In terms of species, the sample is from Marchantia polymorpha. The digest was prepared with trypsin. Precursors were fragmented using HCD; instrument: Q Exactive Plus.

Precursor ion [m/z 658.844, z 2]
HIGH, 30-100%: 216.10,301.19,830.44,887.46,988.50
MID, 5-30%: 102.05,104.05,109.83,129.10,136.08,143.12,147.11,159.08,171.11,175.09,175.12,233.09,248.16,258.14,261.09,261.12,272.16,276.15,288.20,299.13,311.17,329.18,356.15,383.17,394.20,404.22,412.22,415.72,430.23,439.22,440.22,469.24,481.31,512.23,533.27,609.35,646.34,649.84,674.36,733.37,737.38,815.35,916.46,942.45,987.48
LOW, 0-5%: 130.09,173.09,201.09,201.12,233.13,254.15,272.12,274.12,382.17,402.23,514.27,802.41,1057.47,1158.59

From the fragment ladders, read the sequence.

The precursor has m/z 658.844 and charge 2+, which gives a neutral mass of 1315.673 Da.

With water plus a proton (19.018) as the starting point, the y ladder from the C-terminus reads:
y1 175.12: +156.10 = R
y3 404.22: +229.10 = possibly Q + T
y4 533.27: +129.05 = E
y5 646.34: +113.07 = L/I
y6 733.37: +87.03 = S
y7 830.44: +97.07 = P
y8 887.46: +57.02 = G
y9 988.50: +101.04 = T
y11 1158.59: +170.09 = possibly A + V, or G + L/I
Remainder from the last y ion to MH+: 158.09 = a gap (residues unknown)

b-ion ladder, read starting at the N-terminus, from a single proton (1.007):
b2 159.08: +158.07 = possibly A + S, or G + T
b3 216.10: +57.02 = G
b4 329.18: +113.08 = L/I
b5 430.23: +101.05 = T

Partial sequence: <gap 158.07>GLTGPSLE<gap 229.10>R. Any L could be I.

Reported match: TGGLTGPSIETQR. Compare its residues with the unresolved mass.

TG accounts for the 158.07 gap (calc. 158.069).
TQ accounts for the 229.10 gap (calc. 229.106).
Calculated mass 1315.673 Da; observed 1315.673 Da.

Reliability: near certain, 99%
Annotation:
m/z 102.05: E immonium
m/z 143.12: internal GL-CO
m/z 159.08: b(2)
m/z 171.11: internal GL
m/z 175.12: y(1)
m/z 201.12: internal SI
m/z 216.10: b(3)
m/z 254.15: internal GLT-H2O
m/z 272.16: internal GLT
m/z 301.19: a(4)
m/z 311.17: b(4)-H2O
m/z 329.18: b(4)
m/z 404.22: y(3)
m/z 412.22: b(5)-H2O
m/z 415.72: y(7)(2+)
m/z 430.23: b(5)
m/z 469.24: b(6)-H2O
m/z 533.27: y(4)
m/z 646.34: y(5)
m/z 649.84: prec-H2O(2+)
m/z 733.37: y(6)
m/z 830.44: y(7)
m/z 887.46: y(8)
m/z 988.50: y(9)
m/z 1158.59: y(11)